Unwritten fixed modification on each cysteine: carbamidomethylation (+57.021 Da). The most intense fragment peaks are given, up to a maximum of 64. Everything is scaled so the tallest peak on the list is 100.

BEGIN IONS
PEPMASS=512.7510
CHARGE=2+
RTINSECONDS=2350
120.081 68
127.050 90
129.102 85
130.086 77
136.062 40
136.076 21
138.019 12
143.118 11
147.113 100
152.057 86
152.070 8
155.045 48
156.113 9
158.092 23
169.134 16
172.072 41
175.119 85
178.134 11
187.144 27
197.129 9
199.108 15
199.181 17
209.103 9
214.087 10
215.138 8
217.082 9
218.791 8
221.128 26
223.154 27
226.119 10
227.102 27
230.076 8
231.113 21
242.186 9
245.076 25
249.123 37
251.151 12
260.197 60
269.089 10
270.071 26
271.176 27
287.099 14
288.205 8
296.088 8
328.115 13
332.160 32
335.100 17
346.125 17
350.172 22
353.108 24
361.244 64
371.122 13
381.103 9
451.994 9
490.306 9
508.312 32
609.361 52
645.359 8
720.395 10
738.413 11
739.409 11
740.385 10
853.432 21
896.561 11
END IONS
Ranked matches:
* GNDETFTLK (prob. 99%)
PTMs: none
Precursor mass error: +0.2 ppm
Explained intensity: 48%
Cleavages seen: 7 of 8
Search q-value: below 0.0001
Protein match: Exported protein (PMI1297, B4EVY8)
Species: Proteus mirabilis
Order not fixed by the main ion series: G1-N2
Peak labels: 147.11 y1, 129.10 y1-H2O, 130.09 y1-NH3, 120.08 immonium F, 361.24 y3, 260.20 y2, 609.36 y5, 155.05 b2-NH3, 172.07 b2, 508.31 y4, 332.16 int(TFT-H2O), 270.07 b3-NH3, 350.17 int(TFT), 853.43 y7, 346.13 int(DET), 287.10 b3, 328.12 int(DET-H2O), 720.40 y6-H2O, 269.09 b3-H2O, 242.19 y2-H2O, 490.31 y4-H2O

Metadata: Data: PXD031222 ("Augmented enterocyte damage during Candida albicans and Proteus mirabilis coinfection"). Species in the dataset: Candida albicans and Proteus mirabilis HI4320. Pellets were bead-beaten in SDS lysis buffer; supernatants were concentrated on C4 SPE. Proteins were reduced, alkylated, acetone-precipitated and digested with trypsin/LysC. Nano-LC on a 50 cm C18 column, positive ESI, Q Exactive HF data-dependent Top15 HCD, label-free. Sample conditions: strain: HI4320; medium: KBM cell culture medium; treatment: none (unconditioned medium); time: 5 h. The digest was prepared with trypsin. The instrument used was Q Exactive HF.